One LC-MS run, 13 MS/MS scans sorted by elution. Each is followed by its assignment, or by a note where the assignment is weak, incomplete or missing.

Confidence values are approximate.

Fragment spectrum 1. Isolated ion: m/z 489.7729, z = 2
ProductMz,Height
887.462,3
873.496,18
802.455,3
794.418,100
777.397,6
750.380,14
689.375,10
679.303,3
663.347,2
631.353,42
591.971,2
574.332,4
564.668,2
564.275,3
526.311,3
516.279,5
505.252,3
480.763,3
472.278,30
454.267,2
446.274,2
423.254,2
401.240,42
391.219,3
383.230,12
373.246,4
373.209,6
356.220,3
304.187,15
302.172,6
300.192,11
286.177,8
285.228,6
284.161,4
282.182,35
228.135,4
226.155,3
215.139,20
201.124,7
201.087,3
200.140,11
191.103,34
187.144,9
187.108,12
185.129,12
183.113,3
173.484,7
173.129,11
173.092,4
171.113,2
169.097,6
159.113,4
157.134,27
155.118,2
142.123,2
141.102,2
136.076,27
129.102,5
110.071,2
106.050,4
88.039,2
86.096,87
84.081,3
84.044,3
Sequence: ALYGQRLAS (confidence 99%)
Molecular formula: C43H71N13O13
Taxon: Homo sapiens
Annotation:
794.418 y7+
86.096 immonium L/I
631.353 y6+
157.134 a2+
136.076 immonium Y
873.496 b8+
185.129 b2+
689.375 b6+
777.397 y7-NH3+
574.332 y5+
106.050 y1+
505.252 YGQR internal
802.455 b7+
84.044 immonium Q-NH3
480.763 precursor-H2O++
446.274 y4+
88.039 y1-H2O+

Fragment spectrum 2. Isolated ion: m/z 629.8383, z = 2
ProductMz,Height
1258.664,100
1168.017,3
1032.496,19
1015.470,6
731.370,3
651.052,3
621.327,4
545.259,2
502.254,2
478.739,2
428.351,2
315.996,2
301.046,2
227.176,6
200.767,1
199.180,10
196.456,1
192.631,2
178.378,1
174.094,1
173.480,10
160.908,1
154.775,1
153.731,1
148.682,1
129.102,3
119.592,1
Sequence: unidentified

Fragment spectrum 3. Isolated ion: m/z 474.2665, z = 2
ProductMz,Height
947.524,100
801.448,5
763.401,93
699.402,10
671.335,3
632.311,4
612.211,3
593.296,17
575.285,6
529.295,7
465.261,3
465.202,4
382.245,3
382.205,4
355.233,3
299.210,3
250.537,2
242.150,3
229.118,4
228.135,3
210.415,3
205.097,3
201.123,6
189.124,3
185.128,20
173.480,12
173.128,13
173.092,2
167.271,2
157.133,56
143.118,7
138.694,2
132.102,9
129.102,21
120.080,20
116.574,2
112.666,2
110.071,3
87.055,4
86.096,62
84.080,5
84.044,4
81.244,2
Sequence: AIGIKM[Oxidation]EGL (confidence 95%)
Molecular formula: C41H74N10O13S
Taxon: Homo sapiens
Annotation:
947.524 precursor+
763.401 y7+
86.096 immonium L/I
157.133 a2+
185.128 b2+
593.296 y5+
699.402 y7-CH4SO+
132.102 y1+
529.295 y5-CH4SO+
575.285 y5-H2O+
84.080 immonium K-NH3
382.205 y7++
84.044 immonium E-H2O
465.202 y4+
355.233 b4+
242.150 b3+
189.124 y2+
465.261 precursor-H2O++
299.210 GIK internal

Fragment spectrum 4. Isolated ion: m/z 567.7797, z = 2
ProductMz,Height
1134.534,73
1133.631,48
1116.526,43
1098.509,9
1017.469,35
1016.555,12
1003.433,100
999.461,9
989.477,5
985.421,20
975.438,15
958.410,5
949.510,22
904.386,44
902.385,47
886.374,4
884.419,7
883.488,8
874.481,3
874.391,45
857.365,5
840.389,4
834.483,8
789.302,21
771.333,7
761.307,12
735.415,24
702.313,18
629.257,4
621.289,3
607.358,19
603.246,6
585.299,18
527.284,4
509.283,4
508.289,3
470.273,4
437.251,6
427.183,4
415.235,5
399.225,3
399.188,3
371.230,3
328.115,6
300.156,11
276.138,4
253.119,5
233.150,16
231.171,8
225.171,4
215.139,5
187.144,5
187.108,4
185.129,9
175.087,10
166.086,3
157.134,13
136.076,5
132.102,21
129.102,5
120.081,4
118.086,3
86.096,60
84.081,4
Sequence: unidentified
A peptide near this m/z would explain some peaks: ALDVQGIYRV, charge 2, m/z 567.32; its peaks: y1+ 118.086, b2+ 185.129, b3+ 300.156, b4+ 399.225, y3+ 437.251, b5+ 527.284, y5+ 607.358, y6+ 735.415, y7+ 834.483, y8+ 949.510, b9+ 1016.555

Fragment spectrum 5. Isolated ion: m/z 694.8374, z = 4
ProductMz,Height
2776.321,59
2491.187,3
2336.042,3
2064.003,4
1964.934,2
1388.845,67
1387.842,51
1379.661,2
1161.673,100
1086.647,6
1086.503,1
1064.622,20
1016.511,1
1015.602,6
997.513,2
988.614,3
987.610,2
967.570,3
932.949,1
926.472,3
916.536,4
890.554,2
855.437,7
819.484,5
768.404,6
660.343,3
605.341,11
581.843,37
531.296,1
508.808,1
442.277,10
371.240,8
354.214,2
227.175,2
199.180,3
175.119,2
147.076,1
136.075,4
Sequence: unknown

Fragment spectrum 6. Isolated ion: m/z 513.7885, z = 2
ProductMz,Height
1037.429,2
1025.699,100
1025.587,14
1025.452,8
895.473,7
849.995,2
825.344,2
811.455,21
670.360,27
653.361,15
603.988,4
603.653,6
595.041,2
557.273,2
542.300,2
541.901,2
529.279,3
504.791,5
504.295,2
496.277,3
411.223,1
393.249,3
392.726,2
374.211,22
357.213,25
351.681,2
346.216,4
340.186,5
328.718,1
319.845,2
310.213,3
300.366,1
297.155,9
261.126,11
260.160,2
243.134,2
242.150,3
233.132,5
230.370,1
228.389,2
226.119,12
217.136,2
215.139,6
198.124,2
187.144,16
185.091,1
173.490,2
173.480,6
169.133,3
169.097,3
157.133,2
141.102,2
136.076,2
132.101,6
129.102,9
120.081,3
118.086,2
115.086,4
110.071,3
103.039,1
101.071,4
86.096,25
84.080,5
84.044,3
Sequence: M[Oxidation]LIPAQPQL (confidence 95%)
Molecular formula: C46H79N11O13S
Taxon: Homo sapiens
Annotation:
670.360 b6+
357.213 y3+
86.096 immonium L/I
374.211 b3+
653.361 y6+
261.126 b2+
297.155 PAQ internal
895.473 b8+
132.101 y1+
233.132 a2+
340.186 y3-NH3+
101.071 immonium Q
346.216 a3+
84.044 immonium Q-NH3
242.150 y2-H2O+
310.213 b3-CH4SO+
542.300 b5+
260.160 y2+
243.134 y2-NH3+

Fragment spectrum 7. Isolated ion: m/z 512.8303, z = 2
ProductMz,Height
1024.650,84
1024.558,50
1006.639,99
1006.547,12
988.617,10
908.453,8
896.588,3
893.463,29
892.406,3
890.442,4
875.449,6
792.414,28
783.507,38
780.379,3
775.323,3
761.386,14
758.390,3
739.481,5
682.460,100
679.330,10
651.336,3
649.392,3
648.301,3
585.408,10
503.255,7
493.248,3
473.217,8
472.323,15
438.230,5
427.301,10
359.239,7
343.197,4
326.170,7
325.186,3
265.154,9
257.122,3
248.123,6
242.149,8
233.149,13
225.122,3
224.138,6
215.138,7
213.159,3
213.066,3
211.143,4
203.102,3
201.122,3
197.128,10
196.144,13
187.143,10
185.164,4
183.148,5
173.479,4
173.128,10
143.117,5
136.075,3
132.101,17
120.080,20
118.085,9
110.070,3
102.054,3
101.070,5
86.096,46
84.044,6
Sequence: QLTPLLRAL (confidence 99%)
Molecular formula: C47H85N13O12
Taxon: Homo sapiens
Annotation:
682.460 y6+
1024.650 precursor+
86.096 immonium L/I
783.507 y7+
132.101 y1+
472.323 y4+
585.408 y5+
242.149 b2+
326.170 b3-NH3+
359.239 y3+
224.138 b2-H2O+
84.044 immonium Q-NH3
101.070 a1+
343.197 b3+
325.186 b3-H2O+
225.122 b2-NH3+
896.588 y8+
649.392 b6-NH3+

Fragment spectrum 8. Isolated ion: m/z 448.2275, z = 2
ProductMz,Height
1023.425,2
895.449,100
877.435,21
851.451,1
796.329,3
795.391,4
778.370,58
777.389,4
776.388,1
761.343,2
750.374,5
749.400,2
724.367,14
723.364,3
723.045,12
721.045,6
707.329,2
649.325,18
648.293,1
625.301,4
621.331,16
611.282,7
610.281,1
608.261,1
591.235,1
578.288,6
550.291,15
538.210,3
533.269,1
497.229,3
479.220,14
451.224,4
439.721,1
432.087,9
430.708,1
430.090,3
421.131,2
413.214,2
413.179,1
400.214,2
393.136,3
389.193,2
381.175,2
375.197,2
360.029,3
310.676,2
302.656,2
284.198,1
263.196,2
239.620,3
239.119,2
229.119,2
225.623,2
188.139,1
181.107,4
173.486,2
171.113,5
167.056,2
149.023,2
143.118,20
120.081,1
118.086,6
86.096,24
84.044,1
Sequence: unidentified

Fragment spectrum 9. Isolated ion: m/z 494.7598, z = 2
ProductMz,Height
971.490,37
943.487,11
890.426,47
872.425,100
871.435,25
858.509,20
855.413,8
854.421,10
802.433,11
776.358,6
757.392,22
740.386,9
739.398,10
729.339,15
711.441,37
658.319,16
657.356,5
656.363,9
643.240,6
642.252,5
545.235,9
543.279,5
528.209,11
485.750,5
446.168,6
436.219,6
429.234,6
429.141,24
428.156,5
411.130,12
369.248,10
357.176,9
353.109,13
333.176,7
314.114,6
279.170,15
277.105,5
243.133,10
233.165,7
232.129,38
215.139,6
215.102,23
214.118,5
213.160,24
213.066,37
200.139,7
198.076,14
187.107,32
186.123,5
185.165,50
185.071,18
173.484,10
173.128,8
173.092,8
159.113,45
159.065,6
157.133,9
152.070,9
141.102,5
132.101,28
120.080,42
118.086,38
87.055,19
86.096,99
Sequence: unidentified
A peptide near this m/z would explain some peaks: SVLENLTNV, charge 2, m/z 494.77; its peaks: y1+ 118.086, b2+ 187.107, y2+ 232.129, y3+ 333.176, b4+ 429.234, b5+ 543.279, b6+ 656.363, y7+ 802.433

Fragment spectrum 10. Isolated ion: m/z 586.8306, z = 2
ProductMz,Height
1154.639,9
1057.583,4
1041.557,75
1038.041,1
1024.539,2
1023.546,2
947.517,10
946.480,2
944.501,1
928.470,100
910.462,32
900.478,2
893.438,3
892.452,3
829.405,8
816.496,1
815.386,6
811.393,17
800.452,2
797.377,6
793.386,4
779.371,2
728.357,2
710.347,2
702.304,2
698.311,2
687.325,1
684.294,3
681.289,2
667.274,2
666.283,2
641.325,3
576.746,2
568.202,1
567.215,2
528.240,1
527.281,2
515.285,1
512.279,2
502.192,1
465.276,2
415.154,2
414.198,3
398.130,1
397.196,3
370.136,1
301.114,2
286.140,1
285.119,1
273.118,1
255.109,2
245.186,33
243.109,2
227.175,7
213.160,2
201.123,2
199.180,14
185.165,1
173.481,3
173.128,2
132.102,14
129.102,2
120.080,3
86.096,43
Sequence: IIGDGANSTVLL (confidence 98%)
Molecular formula: C51H89N13O18
Taxon: Homo sapiens
Annotation:
928.470 b10+
1041.557 b11+
86.096 immonium L/I
245.186 y2+
910.462 b10-H2O+
811.393 b9-H2O+
132.102 y1+
199.180 a2+
829.405 b9+
227.175 b2+
641.325 b7+
900.478 a10+
710.347 b8-H2O+
1024.539 b11-NH3+
301.114 GDGA internal
1023.546 b11-H2O+
728.357 b8+
527.281 b6+
213.160 VL internal
946.480 y10+
173.128 TV-CO internal
201.123 TV internal
255.109 ANS-H2O internal
243.109 GAN internal
185.165 VL-CO internal
286.140 IGD internal
273.118 ANS internal

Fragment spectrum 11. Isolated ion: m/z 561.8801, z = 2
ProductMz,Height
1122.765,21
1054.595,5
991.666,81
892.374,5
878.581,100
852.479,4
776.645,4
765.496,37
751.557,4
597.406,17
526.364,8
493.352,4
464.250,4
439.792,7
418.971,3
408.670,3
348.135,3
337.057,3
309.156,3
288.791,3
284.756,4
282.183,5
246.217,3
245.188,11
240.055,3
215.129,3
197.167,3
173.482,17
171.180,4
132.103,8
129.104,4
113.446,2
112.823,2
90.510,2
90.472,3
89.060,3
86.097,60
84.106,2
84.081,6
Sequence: PAILLKEIIL (confidence 45%) / GLLLSLLPALL (confidence 30%)
More than one peptide fits the precursor and some of the fragments.
Annotation, assuming the first:
878.581 b8+
991.666 b9+
86.097 immonium L/I
765.496 b7+
1122.765 precursor+
597.406 y5-H2O+
245.188 y2+
132.103 y1+
439.792 b8++
84.081 immonium K-NH3
282.183 b3+

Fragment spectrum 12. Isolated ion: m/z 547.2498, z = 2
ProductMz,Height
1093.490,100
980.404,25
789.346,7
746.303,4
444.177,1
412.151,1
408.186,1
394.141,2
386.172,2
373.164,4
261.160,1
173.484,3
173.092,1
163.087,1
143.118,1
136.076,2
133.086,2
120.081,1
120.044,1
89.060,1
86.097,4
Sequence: no confident match

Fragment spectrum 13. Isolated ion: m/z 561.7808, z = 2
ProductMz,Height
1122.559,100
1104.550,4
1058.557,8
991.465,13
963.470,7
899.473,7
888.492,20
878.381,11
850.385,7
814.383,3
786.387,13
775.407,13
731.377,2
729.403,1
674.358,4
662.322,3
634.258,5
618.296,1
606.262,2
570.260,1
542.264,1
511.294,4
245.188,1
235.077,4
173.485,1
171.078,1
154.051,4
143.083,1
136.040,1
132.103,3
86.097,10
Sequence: none found

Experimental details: The sample analysed here came from Homo sapiens. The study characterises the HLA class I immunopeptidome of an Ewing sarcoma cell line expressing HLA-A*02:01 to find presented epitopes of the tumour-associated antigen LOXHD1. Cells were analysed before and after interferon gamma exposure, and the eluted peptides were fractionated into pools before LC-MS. The sample: run type: fraction series; strain: SK-N-MC expressing HLA-A*02:01; material: cells; health: Ewing sarcoma; treatment: untreated; extract: HLA class I peptides (bb7.2 immunoprecipitation); fraction: 3. Was there a digestion step? No, the peptides were measured without protease treatment. Instrument = Orbitrap Fusion.